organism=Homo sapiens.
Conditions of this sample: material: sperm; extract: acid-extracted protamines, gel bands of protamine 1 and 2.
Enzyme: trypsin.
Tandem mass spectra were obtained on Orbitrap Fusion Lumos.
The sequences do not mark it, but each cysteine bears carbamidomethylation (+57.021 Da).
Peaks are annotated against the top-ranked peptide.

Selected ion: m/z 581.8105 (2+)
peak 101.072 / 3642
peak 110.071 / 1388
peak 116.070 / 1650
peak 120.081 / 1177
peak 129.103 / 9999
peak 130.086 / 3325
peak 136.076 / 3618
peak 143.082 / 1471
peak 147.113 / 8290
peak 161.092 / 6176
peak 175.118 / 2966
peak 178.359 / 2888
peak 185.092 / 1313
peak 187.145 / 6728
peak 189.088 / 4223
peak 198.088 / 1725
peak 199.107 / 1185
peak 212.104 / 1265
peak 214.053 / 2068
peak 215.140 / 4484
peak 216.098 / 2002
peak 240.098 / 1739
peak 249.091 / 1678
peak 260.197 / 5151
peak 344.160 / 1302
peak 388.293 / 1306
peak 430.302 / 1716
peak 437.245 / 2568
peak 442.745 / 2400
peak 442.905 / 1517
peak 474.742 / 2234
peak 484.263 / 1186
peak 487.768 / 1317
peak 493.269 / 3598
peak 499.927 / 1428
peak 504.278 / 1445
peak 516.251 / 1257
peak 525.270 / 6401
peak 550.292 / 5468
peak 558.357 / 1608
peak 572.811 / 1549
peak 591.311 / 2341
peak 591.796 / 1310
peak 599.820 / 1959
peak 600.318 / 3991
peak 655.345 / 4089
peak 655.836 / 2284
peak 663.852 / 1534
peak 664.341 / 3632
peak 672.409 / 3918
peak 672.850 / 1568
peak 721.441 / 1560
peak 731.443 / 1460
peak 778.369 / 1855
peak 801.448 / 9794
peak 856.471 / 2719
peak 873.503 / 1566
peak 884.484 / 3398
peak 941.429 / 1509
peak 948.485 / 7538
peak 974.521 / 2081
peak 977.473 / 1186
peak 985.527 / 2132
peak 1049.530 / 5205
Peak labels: 147.11: y1; 260.20: y2; 430.30: y4; 558.36: y5; 672.41: y6; 801.45: y7; 948.49: y8; 474.74: y8++; 1049.53: y9; 525.27: y9++; 215.14: b2; 129.10: y1-H2O; 130.09: y1-NH3; 884.48: y8-CH4SO; 442.75: y8-CH4SO++; 985.53: y9-CH4SO; 493.27: y9-CH4SO++; 187.15: a2; 572.81: parent-H2O++; 101.07: imm Q
Ranking:
#1 ITM[+15.9949]ENQGILK | 99%
Molecular formula: C49H87N13O17S
Calculated monoisotopic mass: 1161.6064 Da
Bonds covered: 8 of 9
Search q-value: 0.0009
Protein: Sperm axonemal maintenance protein CFAP97D1 (CFAP97D1, B2RV13)
Protein positions: 118-127
Taxon: Homo sapiens
Observed mass: 1161.606 Da
Residues whose order the peaks leave open: G7-I8